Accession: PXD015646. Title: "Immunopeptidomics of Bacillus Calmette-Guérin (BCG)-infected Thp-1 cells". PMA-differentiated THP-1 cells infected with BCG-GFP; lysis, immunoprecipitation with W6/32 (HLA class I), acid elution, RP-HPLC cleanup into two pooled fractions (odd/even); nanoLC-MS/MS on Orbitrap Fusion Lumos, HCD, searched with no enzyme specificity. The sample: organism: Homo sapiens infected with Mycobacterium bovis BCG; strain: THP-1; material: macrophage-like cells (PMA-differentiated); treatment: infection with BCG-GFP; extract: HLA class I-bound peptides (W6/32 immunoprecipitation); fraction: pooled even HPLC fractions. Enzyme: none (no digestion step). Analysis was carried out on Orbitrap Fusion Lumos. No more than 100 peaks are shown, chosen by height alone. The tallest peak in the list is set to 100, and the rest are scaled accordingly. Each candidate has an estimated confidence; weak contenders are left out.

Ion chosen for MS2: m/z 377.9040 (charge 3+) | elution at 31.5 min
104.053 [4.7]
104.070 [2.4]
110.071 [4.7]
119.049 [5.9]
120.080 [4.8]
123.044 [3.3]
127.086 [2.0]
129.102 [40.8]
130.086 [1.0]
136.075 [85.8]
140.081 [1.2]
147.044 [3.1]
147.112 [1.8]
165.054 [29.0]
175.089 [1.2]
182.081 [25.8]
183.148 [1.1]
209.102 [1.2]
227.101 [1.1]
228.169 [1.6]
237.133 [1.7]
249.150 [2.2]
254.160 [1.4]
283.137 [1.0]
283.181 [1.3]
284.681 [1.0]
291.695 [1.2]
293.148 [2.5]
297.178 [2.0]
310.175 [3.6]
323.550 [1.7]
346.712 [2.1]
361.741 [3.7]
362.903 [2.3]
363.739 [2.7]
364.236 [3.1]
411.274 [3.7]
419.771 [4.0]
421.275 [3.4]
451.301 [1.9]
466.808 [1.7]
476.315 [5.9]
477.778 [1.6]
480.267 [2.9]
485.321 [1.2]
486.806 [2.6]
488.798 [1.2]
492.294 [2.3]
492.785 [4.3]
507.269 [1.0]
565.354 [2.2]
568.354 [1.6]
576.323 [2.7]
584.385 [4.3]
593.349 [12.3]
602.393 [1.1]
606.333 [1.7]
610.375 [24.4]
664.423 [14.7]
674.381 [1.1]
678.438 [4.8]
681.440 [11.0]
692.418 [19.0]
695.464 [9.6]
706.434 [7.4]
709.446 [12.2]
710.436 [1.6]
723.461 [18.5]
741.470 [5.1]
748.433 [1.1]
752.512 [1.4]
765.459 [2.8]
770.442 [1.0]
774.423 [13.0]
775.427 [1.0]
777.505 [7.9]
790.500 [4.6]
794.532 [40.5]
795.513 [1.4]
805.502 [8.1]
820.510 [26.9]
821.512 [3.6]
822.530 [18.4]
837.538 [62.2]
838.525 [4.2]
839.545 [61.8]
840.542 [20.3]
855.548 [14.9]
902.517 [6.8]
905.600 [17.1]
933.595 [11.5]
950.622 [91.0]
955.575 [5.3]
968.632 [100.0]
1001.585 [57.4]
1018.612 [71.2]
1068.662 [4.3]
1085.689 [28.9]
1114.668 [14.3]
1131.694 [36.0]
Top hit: IPRSRLVKY
Est. probability: 0.99
Formula: C52H90N16O12
Calculated mass: 1130.6924 Da
Bonds covered: 6 of 8
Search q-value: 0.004
Residues the ladder does not order: P2-R3, S4-R5
Fragment assignments:
136.075: imm Y
182.081: y_1
183.148: a_2
293.148: y_2-NH3
297.178: b_5-NH3++
310.175: y_2
466.808: b_8-H2O++
593.349: b_5-NH3
610.375: b_5
695.464: a_6
706.434: b_6-NH3
709.446: PRSRLV internal
723.461: b_6
748.433: y_6-NH3
765.459: y_6
794.532: a_7
805.502: b_7-NH3
822.530: b_7
933.595: b_8-NH3
950.622: b_8
1001.585: y_8-NH3
1018.612: y_8
1131.694: precursor